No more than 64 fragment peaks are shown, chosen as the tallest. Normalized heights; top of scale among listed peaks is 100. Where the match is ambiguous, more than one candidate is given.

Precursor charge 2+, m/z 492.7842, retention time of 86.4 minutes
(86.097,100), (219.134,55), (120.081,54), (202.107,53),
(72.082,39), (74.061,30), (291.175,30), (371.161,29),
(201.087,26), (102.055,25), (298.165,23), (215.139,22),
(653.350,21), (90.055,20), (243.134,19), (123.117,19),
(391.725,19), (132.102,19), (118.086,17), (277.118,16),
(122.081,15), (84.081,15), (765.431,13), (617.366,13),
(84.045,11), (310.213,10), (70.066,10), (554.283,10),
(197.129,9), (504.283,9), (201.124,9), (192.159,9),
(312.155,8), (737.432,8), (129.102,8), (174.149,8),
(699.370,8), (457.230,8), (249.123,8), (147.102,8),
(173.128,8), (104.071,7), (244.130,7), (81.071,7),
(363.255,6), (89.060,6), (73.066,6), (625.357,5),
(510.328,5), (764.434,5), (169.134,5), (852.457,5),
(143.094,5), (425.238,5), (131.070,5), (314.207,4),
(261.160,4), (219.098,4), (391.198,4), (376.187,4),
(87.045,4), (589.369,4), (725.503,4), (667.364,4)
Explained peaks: y1 118.086; y2 219.134; b2 243.134; b4 457.230; b5 554.283; b6 653.350; y2-18 201.124; y5-18 510.328; y6-18 625.357; a2 215.139; a3 314.207; internal-PVL 310.213; internal-VDP 312.155; internal-DPVL 425.238; P immonium 70.066; V immonium 72.082; T immonium 74.061; E-18 immonium 84.045; L/I immonium 86.097; E immonium 102.055
Hits: {"IEVDPVLTV": 0.99}
Error: -0.1 ppm; Intensity explained: 43%; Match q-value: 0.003; From protein: Cytosolic 5'-nucleotidase 3A (NT5C3A, Q9H0P0); Position in protein: 134-142; Precursor neutral mass: 983.554 Da; Order not shown by the fragments: I1-E2, V3-D4

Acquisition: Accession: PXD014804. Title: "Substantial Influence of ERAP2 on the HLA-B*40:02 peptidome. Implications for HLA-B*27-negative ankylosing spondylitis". The sample under study is from Homo sapiens. Peptides analyzed as is, no protease digest. Spectra from Q Exactive, fragmentation method HCD.